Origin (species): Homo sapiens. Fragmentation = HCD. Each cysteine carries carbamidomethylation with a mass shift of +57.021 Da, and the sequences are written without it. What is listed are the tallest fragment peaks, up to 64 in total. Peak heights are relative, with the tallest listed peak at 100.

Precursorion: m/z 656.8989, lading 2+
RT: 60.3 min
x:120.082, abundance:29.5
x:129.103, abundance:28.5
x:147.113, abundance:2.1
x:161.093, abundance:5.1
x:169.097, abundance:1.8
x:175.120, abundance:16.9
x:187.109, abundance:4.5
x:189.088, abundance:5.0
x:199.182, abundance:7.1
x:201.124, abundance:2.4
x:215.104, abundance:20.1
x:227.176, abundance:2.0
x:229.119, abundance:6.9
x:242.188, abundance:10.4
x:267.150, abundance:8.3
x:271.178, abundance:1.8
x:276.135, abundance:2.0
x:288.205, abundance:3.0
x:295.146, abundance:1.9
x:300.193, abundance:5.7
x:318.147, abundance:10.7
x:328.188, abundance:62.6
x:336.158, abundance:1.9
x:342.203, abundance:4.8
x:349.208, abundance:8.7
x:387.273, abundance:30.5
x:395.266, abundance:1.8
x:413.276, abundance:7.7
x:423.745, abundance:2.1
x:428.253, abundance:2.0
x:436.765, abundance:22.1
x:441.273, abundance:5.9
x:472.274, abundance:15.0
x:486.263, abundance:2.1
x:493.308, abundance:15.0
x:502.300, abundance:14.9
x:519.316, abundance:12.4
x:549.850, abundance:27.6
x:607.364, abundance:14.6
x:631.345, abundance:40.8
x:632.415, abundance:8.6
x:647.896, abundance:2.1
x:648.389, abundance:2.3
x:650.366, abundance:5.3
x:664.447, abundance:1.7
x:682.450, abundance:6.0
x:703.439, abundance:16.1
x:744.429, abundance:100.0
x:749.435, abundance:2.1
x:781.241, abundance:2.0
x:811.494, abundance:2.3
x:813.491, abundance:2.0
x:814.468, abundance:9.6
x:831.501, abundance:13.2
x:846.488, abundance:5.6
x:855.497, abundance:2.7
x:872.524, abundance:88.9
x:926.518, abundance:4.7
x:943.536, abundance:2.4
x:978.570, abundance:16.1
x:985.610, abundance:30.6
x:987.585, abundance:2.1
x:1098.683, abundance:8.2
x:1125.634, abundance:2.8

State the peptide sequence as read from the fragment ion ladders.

The 2+ precursor ion, m/z 656.8989, has neutral mass 1311.783 Da.

Series: y; read from: C-terminus; start: water plus a proton (19.018):
y1 175.120: +156.102 = R
y2 288.205: +113.085 = L/I
y3 387.273: +99.068 = V
y4 502.300: +115.027 = D
y5 631.345: +129.045 = E
y6 744.429: +113.084 = L/I
y7 872.524: +128.095 = K
y8 985.610: +113.086 = L/I
Gap between the last y ion and the whole peptide (MH+): 327.18 = an unassigned stretch

The b series is read from the N-terminus and starts from a proton (1.007):
b2 215.104: +214.097 = a mass that would fit D + V
b3 328.188: +113.084 = L/I
b4 441.273: +113.085 = L/I
b6 682.450: +241.177 = a mass that would fit K + L/I
b7 811.494: +129.044 = E
b8 926.518: +115.024 = D
From: last b ion; to: whole peptide (MH+ - H2O); difference: 368.26 = an unassigned stretch

That gives [214.097]LLKLEDVLR; these steps do not settle the rest. L = Leu or Ile.

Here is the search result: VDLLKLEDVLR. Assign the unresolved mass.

214.097 Da is VD, whose residues add up to 214.095.
The peptide's calculated mass is 1311.776 Da.

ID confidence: 99%
Annotation: y1 175.120, a2 187.109, int. LL-28 199.182, int. DL-28 201.124, b2 215.104, int. LL 227.176, int. DL 229.119, int. LK 242.188, y2-17 271.178, y2 288.205, a3 300.193, b3 328.188, int. DLL 342.203, y3 387.273, a4 413.276, y7-17^2 428.253, y7^2 436.765, b4 441.273, y8^2 493.308, y4 502.300, y9^2 549.850, y10^2 607.364, y5 631.345, precursor-18^2 647.896, precursor-17^2 648.389, b6-18 664.447, b6 682.450, y6 744.429, b7 811.494, y7-17 855.497, y7 872.524, b8 926.518, y8 985.610